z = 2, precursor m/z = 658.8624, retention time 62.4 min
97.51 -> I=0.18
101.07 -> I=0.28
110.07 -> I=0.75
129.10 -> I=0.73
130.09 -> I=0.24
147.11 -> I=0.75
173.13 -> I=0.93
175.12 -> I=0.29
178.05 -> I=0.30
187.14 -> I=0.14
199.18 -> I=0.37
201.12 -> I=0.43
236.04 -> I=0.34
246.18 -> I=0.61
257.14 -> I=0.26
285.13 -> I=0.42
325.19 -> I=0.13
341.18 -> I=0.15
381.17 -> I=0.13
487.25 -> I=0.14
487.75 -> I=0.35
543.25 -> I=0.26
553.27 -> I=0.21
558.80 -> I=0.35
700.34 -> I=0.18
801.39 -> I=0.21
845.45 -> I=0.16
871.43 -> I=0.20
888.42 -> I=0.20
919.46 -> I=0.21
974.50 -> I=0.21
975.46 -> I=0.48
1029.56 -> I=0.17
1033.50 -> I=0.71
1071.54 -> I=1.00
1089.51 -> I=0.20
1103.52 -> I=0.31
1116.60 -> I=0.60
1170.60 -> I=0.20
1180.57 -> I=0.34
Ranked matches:
1) SLSAIDRAGAEVK 90%
Formula: C55H97N17O20 | Precursor error: +0.5 ppm | Neutral mass: 1315.710 Da | Residues the ladder does not order: S1-L2, A4-I5, D6-E11
Matched peaks:
97.51 -> I=0.18 = none
101.07 -> I=0.28 = none
110.07 -> I=0.75 = none
129.10 -> I=0.73 = y1-H2O
130.09 -> I=0.24 = y1-NH3
147.11 -> I=0.75 = y1
173.13 -> I=0.93 = a2
175.12 -> I=0.29 = none
178.05 -> I=0.30 = none
187.14 -> I=0.14 = none
199.18 -> I=0.37 = none
201.12 -> I=0.43 = b2
236.04 -> I=0.34 = none
246.18 -> I=0.61 = y2
257.14 -> I=0.26 = none
285.13 -> I=0.42 = none
325.19 -> I=0.13 = none
341.18 -> I=0.15 = b4-H2O
381.17 -> I=0.13 = none
487.25 -> I=0.14 = none
487.75 -> I=0.35 = none
543.25 -> I=0.26 = none
553.27 -> I=0.21 = none
558.80 -> I=0.35 = y11 2+
700.34 -> I=0.18 = none
801.39 -> I=0.21 = none
845.45 -> I=0.16 = y8
871.43 -> I=0.20 = none
888.42 -> I=0.20 = none
919.46 -> I=0.21 = none
974.50 -> I=0.21 = none
975.46 -> I=0.48 = none
1029.56 -> I=0.17 = y10
1033.50 -> I=0.71 = none
1071.54 -> I=1.00 = b11
1089.51 -> I=0.20 = none
1103.52 -> I=0.31 = none
1116.60 -> I=0.60 = y11
1170.60 -> I=0.20 = b12
1180.57 -> I=0.34 = none

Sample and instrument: Organisms in this study: Homo sapiens and Mus musculus. Protease used: trypsin. Instrument: Q Exactive.